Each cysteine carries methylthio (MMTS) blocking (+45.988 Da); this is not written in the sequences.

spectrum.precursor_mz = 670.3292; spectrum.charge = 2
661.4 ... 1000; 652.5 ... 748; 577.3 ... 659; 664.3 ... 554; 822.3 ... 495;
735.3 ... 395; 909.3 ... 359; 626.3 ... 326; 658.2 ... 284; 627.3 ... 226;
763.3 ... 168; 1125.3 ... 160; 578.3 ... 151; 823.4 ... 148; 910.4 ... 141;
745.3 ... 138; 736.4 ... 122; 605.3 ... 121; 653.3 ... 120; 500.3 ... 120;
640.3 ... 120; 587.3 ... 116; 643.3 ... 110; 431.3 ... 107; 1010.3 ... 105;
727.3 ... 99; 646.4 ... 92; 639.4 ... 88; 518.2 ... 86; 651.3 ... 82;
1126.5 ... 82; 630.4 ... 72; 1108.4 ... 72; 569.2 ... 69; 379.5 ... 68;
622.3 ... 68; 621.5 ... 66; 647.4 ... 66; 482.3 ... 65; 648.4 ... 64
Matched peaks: 431.3: b4+; 500.3: b5-H2O+; 518.2: b5+; 577.3: y5+; 578.3: y5+ isotope; 587.3: b6-H2O+; 605.3: b6+; 658.2: b7-H2O+; 661.4: p-H2O++; 664.3: y6+; 735.3: y7+; 736.4: y7+ isotope; 745.3: b8-H2O+; 763.3: b8+; 822.3: y8+; 823.4: y8+ isotope; 909.3: y9+; 910.4: y9+ isotope; 1010.3: y10+; 1125.3: y11+; 1126.5: y11+ isotope
Leading candidate: LTDTSSASPTFGR
Conf.: 0.99
Mods: none; Calculated mass: 1338.6416 Da; Precursor error: +1.7 ppm; Backbone bonds with an ion: 7 of 12; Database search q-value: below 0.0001; Protein match: Myosin light chain kinase, smooth muscle (BEMITA_LOCUS12846, A0A9P0CDN5); Residues: 862-874; Stretches of unproven order: L1-T2, P9-R13

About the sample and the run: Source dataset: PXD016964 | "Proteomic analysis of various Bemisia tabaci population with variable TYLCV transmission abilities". Material from Bemisia tabaci was analysed. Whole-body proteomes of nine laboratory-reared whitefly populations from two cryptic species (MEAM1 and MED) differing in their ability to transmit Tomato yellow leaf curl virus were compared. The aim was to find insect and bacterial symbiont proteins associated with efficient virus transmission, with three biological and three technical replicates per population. Recorded for this sample: material: whole adult insects; medium: cotton seedlings. The proteins had been digested by trypsin. Instrument used: LTQ Orbitrap Velos. MS2 resolution: low (0.5 m/z tolerance).